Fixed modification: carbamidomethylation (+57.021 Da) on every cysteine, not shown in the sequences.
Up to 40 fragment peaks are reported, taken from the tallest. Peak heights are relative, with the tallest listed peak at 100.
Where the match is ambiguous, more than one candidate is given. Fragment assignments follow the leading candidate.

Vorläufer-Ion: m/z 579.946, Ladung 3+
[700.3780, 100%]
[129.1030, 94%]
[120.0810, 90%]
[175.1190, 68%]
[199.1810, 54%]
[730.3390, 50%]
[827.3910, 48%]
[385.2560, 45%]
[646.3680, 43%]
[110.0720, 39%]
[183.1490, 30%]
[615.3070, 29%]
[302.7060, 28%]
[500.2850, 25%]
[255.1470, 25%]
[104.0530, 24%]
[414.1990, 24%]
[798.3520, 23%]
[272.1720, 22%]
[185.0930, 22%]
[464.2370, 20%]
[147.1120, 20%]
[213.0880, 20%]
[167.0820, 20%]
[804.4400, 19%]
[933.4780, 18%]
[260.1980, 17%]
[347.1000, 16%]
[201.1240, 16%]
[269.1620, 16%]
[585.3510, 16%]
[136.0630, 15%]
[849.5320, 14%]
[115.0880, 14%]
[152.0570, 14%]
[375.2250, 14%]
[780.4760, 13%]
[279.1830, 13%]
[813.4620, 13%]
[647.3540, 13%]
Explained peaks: 120.0810 = b2-NH3++, 175.1190 = y1+, 185.0930 = int. PD-CO, 213.0880 = int. PD, 255.1470 = y2-NH3+, 272.1720 = y2+, 385.2560 = y3+, 414.1990 = y7++, 500.2850 = y4+, 585.3510 = b5-H3PO4+, 615.3070 = y5+, 700.3780 = b6-H3PO4+, 730.3390 = y6+, 798.3520 = b6+, 813.4620 = b7-H3PO4+, 827.3910 = y7+
Interpretation: VRFS(+79.97)LDIPDDDLPR
Confidence in the match: high, 99%
Monoisotopic mass: 1736.8135 Da
Intensity explained: 51%
Source protein: Phospholipid-transporting ATPase (NCU03592, Q7S7W1)
Order taken from the database: V1-D6

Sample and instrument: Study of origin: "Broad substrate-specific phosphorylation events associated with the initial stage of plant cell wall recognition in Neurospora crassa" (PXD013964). The sample comes from Neurospora crassa. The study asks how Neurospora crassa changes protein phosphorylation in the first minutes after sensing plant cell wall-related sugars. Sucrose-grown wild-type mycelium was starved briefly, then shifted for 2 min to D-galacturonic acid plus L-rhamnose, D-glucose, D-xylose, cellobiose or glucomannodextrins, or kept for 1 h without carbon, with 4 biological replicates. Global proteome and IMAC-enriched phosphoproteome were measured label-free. Sample details: strain: FGSC 2489; genotype: wild type; medium: Vogel's salts, pre-grown on 2% sucrose; treatment: D-xylose; dose: 2 mM; time: 2 minute; extract: IMAC phosphopeptide enrichment. Digestion was done with trypsin. Which instrument? Q Exactive.